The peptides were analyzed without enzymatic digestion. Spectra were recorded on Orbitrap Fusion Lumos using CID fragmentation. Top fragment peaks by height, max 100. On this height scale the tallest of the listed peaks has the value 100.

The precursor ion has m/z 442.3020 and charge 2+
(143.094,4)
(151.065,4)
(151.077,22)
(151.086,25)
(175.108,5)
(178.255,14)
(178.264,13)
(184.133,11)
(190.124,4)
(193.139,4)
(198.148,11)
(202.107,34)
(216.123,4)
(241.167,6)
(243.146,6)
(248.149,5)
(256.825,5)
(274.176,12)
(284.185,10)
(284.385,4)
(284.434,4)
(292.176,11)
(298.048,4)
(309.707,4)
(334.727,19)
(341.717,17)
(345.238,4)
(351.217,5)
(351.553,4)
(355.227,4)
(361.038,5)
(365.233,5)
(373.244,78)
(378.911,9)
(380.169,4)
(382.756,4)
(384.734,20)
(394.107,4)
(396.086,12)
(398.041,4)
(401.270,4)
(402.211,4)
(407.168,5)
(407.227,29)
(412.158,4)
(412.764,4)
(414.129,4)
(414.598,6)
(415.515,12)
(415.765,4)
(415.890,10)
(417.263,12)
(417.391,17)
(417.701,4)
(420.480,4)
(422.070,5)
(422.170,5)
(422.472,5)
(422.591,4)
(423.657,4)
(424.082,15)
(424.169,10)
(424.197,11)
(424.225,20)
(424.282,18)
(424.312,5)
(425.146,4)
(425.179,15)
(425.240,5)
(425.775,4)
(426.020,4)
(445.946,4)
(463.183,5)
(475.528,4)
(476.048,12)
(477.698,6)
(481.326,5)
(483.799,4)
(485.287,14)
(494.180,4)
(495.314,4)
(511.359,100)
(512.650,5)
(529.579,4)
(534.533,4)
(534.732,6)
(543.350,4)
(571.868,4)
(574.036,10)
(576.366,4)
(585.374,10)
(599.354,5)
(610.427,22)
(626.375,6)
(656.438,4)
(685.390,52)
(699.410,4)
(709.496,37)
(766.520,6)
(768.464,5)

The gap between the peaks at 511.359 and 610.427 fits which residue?
The spacing comes out at 99.068. That corresponds to valine (V), residue mass 99.068.

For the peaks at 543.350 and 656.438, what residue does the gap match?
The difference is 113.088, which corresponds to leucine or isoleucine (L/I), residue mass 113.084.

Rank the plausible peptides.
#1 KVLGIVVGV (confidence 0.99)

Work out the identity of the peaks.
{"175.108": "y2", "274.176": "y3", "373.244": "y4", "511.359": "b5", "543.350": "y6", "610.427": "b6", "656.438": "y7", "709.496": "b7", "766.520": "b8"}

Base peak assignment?
m/z 511.359 is b5: the first 5 residues (KVLGI), charge 1+.

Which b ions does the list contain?
b5, b6, b7 and b8.